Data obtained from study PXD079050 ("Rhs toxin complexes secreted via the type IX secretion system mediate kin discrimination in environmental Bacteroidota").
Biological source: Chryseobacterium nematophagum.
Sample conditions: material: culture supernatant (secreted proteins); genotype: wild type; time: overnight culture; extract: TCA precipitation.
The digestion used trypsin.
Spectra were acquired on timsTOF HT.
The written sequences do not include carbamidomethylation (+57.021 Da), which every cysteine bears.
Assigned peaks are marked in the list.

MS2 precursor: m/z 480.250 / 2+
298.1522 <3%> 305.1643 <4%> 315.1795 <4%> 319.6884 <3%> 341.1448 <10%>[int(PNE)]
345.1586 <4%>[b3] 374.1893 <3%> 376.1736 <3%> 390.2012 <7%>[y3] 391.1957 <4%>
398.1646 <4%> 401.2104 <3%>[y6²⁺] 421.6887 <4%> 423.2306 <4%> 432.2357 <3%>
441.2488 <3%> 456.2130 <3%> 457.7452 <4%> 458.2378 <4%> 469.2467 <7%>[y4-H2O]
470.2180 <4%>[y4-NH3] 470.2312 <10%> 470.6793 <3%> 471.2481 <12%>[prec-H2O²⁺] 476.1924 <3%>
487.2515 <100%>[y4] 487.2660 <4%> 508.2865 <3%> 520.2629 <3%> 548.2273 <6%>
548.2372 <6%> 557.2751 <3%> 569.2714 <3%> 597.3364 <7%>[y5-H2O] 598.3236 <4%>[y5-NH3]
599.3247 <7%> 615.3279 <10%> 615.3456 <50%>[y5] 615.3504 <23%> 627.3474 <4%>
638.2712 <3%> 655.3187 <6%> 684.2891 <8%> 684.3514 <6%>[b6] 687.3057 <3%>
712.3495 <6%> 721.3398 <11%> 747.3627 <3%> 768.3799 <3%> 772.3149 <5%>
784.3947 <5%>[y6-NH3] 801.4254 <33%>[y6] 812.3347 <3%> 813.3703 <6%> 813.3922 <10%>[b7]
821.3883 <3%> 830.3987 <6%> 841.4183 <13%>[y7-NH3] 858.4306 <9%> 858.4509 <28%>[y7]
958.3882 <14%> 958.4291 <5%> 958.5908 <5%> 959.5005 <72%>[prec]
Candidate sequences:
* TGWKPNEK (prob. 99%)
PTMs: none
Intensity explained: 61%
Cleavages seen: 7 of 7
Protein match: Gliding motility lipoprotein GldJ (gldJ, A0A3M7TE84)
Residues: 39-46
Precursor neutral mass: 958.485 Da
Order not shown by the fragments: none